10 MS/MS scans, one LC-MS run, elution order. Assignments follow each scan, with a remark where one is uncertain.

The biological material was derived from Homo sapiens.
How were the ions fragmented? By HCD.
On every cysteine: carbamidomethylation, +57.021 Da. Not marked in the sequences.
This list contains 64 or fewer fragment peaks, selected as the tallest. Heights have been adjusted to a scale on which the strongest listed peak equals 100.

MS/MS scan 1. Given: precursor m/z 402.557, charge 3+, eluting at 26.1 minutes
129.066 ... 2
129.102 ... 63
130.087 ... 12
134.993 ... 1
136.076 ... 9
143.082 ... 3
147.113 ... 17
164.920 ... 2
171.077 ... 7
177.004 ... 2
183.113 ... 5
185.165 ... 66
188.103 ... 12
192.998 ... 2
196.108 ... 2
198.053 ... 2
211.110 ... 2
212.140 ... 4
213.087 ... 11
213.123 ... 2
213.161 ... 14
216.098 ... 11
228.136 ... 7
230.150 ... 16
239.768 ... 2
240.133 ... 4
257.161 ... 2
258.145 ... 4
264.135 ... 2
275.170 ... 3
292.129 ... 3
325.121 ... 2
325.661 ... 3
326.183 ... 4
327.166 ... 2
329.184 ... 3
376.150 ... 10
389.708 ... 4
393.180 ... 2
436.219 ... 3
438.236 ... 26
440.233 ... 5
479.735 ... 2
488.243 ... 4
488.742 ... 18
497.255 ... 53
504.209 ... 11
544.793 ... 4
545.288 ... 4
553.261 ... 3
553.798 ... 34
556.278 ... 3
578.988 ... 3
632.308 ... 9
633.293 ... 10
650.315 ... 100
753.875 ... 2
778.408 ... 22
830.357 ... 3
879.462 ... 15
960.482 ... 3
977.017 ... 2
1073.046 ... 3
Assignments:
129.102 → y1-H2O
130.087 → y1-NH3
136.076 → imm Y
147.113 → y1
185.165 → a2
188.103 → internal-NT-CO
211.110 → y3-NH3^2
212.140 → internal-TK-H2O
213.087 → internal-PD
213.161 → b2
216.098 → internal-NT
228.136 → internal-LN
230.150 → internal-TK
257.161 → y2-H2O
258.145 → y2-NH3
264.135 → internal-YQ-CO
275.170 → y2
292.129 → internal-YQ
325.661 → y5^2
329.184 → internal-LNT
376.150 → internal-PDY
389.708 → y6^2
438.236 → y3
440.233 → y7^2
488.243 → y8-H2O^2
488.742 → y8-NH3^2
497.255 → y8^2
504.209 → internal-PDYQ
544.793 → y9-H2O^2
545.288 → y9-NH3^2
553.261 → y4
553.798 → y9^2
632.308 → y5-H2O
633.293 → y5-NH3
650.315 → y5
778.408 → y6
879.462 → y7
Likeliest peptide: VLNTKPDYQK [99%]

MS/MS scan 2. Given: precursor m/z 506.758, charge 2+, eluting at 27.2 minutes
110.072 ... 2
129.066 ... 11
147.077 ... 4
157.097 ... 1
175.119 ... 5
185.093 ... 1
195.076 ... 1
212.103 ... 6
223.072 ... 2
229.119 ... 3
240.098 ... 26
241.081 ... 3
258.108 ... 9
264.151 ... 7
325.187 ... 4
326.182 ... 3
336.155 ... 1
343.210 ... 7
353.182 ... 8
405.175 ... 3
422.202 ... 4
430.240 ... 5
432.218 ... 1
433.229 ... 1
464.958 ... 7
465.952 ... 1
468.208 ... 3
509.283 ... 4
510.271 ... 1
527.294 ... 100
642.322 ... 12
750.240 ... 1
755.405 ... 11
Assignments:
157.097 → internal-PS-CO
175.119 → y1
185.093 → internal-PS
229.119 → internal-LD
240.098 → b2-H2O
241.081 → b2-NH3
258.108 → b2
264.151 → y5^2
326.182 → y3-NH3
343.210 → y3
353.182 → b3-H2O
430.240 → y4
468.208 → b4-H2O
509.283 → y5-H2O
510.271 → y5-NH3
527.294 → y5
642.322 → y6
755.405 → y7
Likeliest peptide: QQ[Deamidated]LDPSPAR [55%]; else Q[Deamidated]QLDPSPAR [40%]

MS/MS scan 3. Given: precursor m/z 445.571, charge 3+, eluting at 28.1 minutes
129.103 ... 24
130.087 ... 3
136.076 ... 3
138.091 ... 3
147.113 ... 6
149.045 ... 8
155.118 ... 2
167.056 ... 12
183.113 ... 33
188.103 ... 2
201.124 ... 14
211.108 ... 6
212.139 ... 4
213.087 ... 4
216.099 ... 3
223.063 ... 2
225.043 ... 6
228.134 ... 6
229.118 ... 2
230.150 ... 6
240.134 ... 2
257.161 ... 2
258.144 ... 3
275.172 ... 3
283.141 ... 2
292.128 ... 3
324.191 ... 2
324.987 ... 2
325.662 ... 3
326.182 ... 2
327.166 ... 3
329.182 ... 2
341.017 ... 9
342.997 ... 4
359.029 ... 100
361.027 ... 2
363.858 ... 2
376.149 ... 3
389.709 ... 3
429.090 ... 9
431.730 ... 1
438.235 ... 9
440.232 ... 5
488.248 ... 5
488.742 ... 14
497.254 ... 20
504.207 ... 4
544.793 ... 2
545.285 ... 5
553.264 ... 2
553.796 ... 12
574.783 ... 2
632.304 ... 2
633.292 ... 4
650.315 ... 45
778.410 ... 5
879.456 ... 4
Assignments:
129.103 → y1-H2O
130.087 → y1-NH3
136.076 → imm Y
138.091 → y2^2
147.113 → y1
188.103 → internal-NT-CO
201.124 → a2
211.108 → b2-H2O
212.139 → internal-TK-H2O
213.087 → internal-PD
216.099 → internal-NT
228.134 → internal-LN
229.118 → b2
230.150 → internal-TK
257.161 → y2-H2O
258.144 → y2-NH3
275.172 → y2
292.128 → internal-YQ
324.191 → b3-H2O
325.662 → y5^2
329.182 → internal-LNT
376.149 → internal-PDY
389.709 → y6^2
438.235 → y3
440.232 → y7^2
488.248 → y8-H2O^2
488.742 → y8-NH3^2
497.254 → y8^2
504.207 → internal-PDYQ
544.793 → y9-H2O^2
545.285 → y9-NH3^2
553.264 → y4
553.796 → y9^2
632.304 → y5-H2O
633.292 → y5-NH3
650.315 → y5
778.410 → y6
879.456 → y7
Likeliest peptide: EVLNTKPDYQK [99%]

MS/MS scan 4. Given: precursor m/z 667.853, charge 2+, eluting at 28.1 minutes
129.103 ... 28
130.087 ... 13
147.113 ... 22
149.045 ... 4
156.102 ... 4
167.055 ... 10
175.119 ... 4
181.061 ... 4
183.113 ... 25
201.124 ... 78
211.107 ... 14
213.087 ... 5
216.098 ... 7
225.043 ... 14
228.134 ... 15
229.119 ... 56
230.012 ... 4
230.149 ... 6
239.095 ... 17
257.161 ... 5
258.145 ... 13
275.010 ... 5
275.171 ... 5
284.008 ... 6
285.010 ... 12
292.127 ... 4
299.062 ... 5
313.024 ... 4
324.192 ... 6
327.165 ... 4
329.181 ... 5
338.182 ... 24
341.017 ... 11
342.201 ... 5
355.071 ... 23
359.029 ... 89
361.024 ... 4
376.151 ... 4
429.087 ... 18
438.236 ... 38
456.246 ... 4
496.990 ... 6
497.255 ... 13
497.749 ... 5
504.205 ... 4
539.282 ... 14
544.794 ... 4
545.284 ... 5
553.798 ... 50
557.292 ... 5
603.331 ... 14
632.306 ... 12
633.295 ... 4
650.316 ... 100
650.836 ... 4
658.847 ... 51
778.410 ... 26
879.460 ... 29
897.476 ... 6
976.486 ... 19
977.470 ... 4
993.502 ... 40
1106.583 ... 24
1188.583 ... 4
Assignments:
129.103 → y1-H2O
130.087 → y1-NH3
147.113 → y1
201.124 → a2
211.107 → b2-H2O
213.087 → internal-PD
216.098 → internal-NT
228.134 → internal-LN
229.119 → b2
230.149 → internal-TK
257.161 → y2-H2O
258.145 → y2-NH3
275.171 → y2
292.127 → internal-YQ
324.192 → b3-H2O
329.181 → internal-LNT
342.201 → b3
376.151 → internal-PDY
438.236 → y3
456.246 → b4
497.255 → y8^2
539.282 → b5-H2O
544.794 → y9-H2O^2
545.284 → y9-NH3^2
553.798 → y9^2
557.292 → b5
603.331 → y10^2
632.306 → y5-H2O
633.295 → y5-NH3
650.316 → y5
658.847 → precursor-H2O^2
778.410 → y6
879.460 → y7
897.476 → b8
976.486 → y8-NH3
993.502 → y8
1106.583 → y9
1188.583 → b10
Likeliest peptide: EVLNTKPDYQK [99%]

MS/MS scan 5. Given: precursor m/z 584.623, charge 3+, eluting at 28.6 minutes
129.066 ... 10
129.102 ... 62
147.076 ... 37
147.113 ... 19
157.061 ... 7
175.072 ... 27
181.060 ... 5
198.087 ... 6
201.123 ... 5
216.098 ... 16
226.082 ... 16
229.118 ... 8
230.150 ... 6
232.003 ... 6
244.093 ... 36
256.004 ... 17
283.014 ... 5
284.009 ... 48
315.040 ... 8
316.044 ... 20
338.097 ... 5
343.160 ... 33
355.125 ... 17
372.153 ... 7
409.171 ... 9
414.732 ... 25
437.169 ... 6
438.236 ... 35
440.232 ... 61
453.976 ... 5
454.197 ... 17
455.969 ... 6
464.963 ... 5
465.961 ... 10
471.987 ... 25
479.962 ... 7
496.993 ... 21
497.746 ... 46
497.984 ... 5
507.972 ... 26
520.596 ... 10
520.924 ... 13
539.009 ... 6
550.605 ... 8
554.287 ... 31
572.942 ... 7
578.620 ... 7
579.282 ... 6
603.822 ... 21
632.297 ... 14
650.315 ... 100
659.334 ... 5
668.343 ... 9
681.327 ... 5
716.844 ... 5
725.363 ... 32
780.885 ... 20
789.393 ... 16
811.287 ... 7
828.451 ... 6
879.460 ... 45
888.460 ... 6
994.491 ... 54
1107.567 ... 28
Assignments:
129.102 → y1-H2O
147.076 → a2
147.113 → y1
157.061 → b2-H2O
175.072 → b2
198.087 → internal-SQ-H2O
201.123 → internal-EV-CO
216.098 → internal-SQ
226.082 → internal-NE-H2O
229.118 → internal-EV
230.150 → internal-TK
244.093 → internal-NE
343.160 → internal-NEV
372.153 → internal-QNE
438.236 → y3
440.232 → y7^2
497.746 → y8^2
554.287 → y9^2
578.620 → precursor-H2O^3
603.822 → y10^2
650.315 → y5
659.334 → y11-H2O^2
668.343 → y11^2
725.363 → y12^2
780.885 → y13-NH3^2
789.393 → y13^2
879.460 → y7
994.491 → y8
1107.567 → y9
Likeliest peptide: SSQNEVLN[Deamidated]TKPDYQK [99%]

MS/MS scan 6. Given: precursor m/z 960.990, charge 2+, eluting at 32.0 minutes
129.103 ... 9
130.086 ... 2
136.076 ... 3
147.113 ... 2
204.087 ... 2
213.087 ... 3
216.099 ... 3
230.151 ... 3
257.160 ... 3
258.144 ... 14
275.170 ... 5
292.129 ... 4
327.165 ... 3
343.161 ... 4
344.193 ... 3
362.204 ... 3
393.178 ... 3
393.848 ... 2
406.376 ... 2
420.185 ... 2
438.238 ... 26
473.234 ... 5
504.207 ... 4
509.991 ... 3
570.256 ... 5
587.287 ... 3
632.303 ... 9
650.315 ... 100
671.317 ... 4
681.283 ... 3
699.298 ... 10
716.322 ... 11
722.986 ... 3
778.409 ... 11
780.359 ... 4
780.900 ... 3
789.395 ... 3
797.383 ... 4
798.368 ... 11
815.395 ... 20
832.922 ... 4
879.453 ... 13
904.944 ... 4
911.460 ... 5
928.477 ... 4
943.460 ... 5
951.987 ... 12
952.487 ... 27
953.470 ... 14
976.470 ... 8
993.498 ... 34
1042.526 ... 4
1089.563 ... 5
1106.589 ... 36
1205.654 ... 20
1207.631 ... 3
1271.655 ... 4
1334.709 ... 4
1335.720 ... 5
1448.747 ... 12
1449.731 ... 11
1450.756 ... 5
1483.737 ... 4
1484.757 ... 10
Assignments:
129.103 → y1-H2O
130.086 → y1-NH3
136.076 → imm Y
147.113 → y1
213.087 → internal-PD
216.099 → internal-SQ
230.151 → a3
257.160 → y2-H2O
258.144 → b3
275.170 → y2
292.129 → internal-YQ
327.165 → b4-H2O
343.161 → internal-NEV
344.193 → internal-NTK
438.238 → y3
473.234 → b5
504.207 → internal-PDYQ
570.256 → b6-NH3
587.287 → b6
632.303 → y5-H2O
650.315 → y5
699.298 → b7-NH3
716.322 → b7
778.409 → y6
797.383 → b8-H2O
798.368 → b8-NH3
815.395 → b8
879.453 → y7
911.460 → b9-NH3
928.477 → b9
951.987 → precursor-H2O^2
952.487 → precursor-NH3^2
976.470 → y8-NH3
993.498 → y8
1042.526 → b10
1089.563 → y9-NH3
1106.589 → y9
1205.654 → y10
1271.655 → b12
1334.709 → y11
1335.720 → y11 M+1
1448.747 → y12
1483.737 → b14
Likeliest peptide: LGSSQNEVLNTKPDYQK [99%]

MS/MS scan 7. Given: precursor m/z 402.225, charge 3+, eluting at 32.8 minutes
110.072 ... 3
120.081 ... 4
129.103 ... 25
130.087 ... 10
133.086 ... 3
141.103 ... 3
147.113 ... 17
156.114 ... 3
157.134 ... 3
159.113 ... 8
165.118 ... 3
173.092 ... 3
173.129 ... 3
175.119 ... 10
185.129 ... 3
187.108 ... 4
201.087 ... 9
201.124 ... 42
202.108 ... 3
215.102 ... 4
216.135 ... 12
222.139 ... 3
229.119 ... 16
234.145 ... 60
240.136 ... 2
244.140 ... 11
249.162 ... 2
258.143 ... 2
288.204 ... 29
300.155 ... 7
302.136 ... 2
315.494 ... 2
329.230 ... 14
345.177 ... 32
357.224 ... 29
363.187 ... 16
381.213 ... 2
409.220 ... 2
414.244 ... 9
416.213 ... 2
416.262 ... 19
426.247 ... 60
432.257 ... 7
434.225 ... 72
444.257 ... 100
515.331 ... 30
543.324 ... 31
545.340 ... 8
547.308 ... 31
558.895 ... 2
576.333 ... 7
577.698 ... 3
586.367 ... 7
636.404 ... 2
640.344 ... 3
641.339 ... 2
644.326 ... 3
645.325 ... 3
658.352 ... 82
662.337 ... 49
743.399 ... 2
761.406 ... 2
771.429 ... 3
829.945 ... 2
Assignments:
129.103 → y1-H2O
130.087 → y1-NH3
147.113 → y1
157.134 → internal-LA-CO
159.113 → internal-SV-CO
173.092 → y3-H2O^2
173.129 → internal-SI-CO
185.129 → internal-LA
187.108 → internal-SV
201.087 → internal-AE
201.124 → internal-SI
215.102 → internal-VD
216.135 → y2-H2O
229.119 → internal-DL
234.145 → y2
244.140 → b2
300.155 → internal-DLA
302.136 → internal-SVD
329.230 → a3
345.177 → y3-H2O
357.224 → b3
363.187 → y3
416.213 → y4-H2O
416.262 → a4
426.247 → b4-H2O
434.225 → y4
444.257 → b4
515.331 → a5
543.324 → b5
547.308 → y5
640.344 → b6-H2O
644.326 → y6-H2O
658.352 → b6
662.337 → y6
743.399 → y7-H2O
761.406 → y7
771.429 → b7
Likeliest peptide: RSISVDLAESK [99%]

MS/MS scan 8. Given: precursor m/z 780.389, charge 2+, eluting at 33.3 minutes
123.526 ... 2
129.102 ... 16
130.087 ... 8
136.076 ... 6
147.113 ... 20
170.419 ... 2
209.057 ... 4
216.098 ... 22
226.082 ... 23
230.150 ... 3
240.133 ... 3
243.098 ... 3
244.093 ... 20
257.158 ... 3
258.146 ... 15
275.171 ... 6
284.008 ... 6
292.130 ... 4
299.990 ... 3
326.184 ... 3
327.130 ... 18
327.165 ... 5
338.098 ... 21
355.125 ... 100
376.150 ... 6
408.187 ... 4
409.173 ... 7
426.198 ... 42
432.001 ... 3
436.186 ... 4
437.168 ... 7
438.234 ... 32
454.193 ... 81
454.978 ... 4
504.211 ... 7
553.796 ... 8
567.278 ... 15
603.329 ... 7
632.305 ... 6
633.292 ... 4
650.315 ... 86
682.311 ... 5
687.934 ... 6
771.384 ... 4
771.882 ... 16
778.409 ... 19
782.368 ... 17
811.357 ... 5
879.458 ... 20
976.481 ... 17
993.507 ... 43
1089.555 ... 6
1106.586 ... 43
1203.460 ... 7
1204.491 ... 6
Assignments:
129.102 → y1-H2O
130.087 → y1-NH3
136.076 → imm Y
147.113 → y1
209.057 → b2-NH3
216.098 → internal-NT
226.082 → b2
230.150 → internal-TK
244.093 → internal-NE
258.146 → y2-NH3
275.171 → y2
292.130 → internal-YQ
327.130 → a3
338.098 → b3-NH3
355.125 → b3
376.150 → internal-PDY
426.198 → a4
436.186 → b4-H2O
437.168 → b4-NH3
438.234 → y3
454.193 → b4
504.211 → internal-PDYQ
553.796 → y9^2
567.278 → b5
603.329 → y10^2
632.305 → y5-H2O
633.292 → y5-NH3
650.315 → y5
771.384 → precursor-H2O^2
771.882 → precursor-NH3^2
778.409 → y6
782.368 → b7
879.458 → y7
976.481 → y8-NH3
993.507 → y8
1089.555 → y9-NH3
1106.586 → y9
Likeliest peptide: [Gln->pyro-Glu]-QNEVLNTKPDYQK [99%]

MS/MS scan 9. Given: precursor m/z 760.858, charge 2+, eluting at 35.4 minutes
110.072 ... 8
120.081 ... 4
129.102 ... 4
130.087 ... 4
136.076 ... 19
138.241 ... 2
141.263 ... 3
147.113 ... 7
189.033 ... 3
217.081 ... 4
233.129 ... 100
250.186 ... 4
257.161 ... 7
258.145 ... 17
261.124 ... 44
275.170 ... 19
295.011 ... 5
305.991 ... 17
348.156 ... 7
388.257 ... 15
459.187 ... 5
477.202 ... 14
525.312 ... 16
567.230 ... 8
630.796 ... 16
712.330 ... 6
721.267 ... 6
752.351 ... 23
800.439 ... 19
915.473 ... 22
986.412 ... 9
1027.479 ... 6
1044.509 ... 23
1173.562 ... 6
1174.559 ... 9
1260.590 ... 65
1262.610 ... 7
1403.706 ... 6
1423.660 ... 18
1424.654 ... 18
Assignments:
110.072 → imm H
120.081 → imm F
129.102 → y1-H2O
130.087 → y1-NH3
136.076 → imm Y
147.113 → y1
217.081 → internal-SE
233.129 → a2
257.161 → y2-H2O
258.145 → y2-NH3
261.124 → b2
275.170 → y2
348.156 → b3
388.257 → y3
459.187 → b4-H2O
477.202 → b4
525.312 → y4
567.230 → b9^2
630.796 → y10^2
712.330 → y11^2
721.267 → b6
752.351 → precursor-NH3^2
800.439 → y6
915.473 → y7
1027.479 → y8-NH3
1044.509 → y8
1173.562 → y9
1174.559 → y9 M+1
1260.590 → y10
1423.660 → y11
1424.654 → y11 M+1
Likeliest peptide: PYSEEDFQHLQK [99%]

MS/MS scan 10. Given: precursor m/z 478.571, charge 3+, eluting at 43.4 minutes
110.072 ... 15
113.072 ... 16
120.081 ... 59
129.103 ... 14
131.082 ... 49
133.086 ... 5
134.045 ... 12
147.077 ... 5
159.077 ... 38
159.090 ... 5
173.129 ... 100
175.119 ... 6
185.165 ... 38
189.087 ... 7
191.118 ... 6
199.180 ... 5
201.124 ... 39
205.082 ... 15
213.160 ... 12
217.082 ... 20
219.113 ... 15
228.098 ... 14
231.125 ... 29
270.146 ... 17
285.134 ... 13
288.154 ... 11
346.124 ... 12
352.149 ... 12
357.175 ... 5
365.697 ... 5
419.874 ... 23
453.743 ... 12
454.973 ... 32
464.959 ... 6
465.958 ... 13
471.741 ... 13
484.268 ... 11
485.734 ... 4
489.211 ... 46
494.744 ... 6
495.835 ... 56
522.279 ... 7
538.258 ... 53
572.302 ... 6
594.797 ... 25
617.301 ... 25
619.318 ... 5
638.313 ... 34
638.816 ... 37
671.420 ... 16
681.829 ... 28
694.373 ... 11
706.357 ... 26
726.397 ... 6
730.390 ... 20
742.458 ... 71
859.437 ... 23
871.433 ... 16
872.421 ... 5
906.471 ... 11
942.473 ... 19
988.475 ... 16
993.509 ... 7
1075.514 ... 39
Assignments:
110.072 → imm H
120.081 → imm F
131.082 → a2
134.045 → y1
159.077 → b2
173.129 → internal-SL-CO
189.087 → internal-SE-CO
191.118 → internal-FA-CO
201.124 → internal-SL
205.082 → y2
217.082 → internal-SE
219.113 → internal-FA
228.098 → b3-H2O
270.146 → internal-SSL-H2O
285.134 → internal-HF
288.154 → internal-SSL
346.124 → internal-SEE
352.149 → y3
365.697 → y6^2
484.268 → internal-KHFA
485.734 → y8-H2O^2
489.211 → y4
494.744 → y8^2
538.258 → y9^2
594.797 → y10^2
617.301 → y5
638.313 → y11^2
638.816 → y11^2 M+1
681.829 → y12^2
730.390 → y6
859.437 → y7
988.475 → y8
1075.514 → y9
Likeliest peptide: ASSLSEELKHFAD [99%]